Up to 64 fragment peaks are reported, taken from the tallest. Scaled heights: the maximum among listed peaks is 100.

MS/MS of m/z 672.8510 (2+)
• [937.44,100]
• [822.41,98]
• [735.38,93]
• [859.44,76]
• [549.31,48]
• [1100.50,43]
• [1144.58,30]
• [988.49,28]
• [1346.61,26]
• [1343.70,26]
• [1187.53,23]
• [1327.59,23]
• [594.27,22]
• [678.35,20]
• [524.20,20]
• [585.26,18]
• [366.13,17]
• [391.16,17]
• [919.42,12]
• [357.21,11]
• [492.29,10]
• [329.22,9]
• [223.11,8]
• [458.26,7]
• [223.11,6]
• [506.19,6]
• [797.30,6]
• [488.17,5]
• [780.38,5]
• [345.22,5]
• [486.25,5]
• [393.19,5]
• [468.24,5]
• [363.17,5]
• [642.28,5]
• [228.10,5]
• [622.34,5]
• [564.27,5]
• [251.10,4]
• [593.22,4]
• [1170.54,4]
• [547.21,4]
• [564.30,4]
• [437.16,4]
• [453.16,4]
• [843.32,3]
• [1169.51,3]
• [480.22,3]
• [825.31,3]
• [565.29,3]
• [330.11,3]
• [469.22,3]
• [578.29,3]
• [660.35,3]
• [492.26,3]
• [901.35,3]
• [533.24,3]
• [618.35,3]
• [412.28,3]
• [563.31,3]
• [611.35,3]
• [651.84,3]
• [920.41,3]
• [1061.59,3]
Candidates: {"TVGVEPAQAVMSR": "almost certain"}
Chemical formula: C56H97N17O19S
Cleavages seen: 5 of 12
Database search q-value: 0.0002
Measured neutral mass: 1343.687 Da
Matched peaks: 329.22 = a4 | 357.21 = b4 | 393.19 = y3 | 458.26 = a5 | 468.24 = b5-18 | 486.25 = b5 | 492.26 = y4 | 564.27 = y11-17^2+ | 859.44 = y8 | 988.49 = y9 | 1144.58 = y11
Probable co-eluting peptide: SASYDSGEGFGLR, charge 2, m/z 673.30; its peaks: 345.22 = y3 | 492.29 = y4 | 524.20 = b5 | 549.31 = y5 | 678.35 = y6 | 735.38 = y7 | 822.41 = y8 | 937.44 = y9 | 1100.50 = y10 | 1187.53 = y11

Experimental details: Species of origin: Caulobacter vibrioides NA1000. Protein digestion was performed with trypsin. Tandem mass spectra were obtained on timsTOF Pro.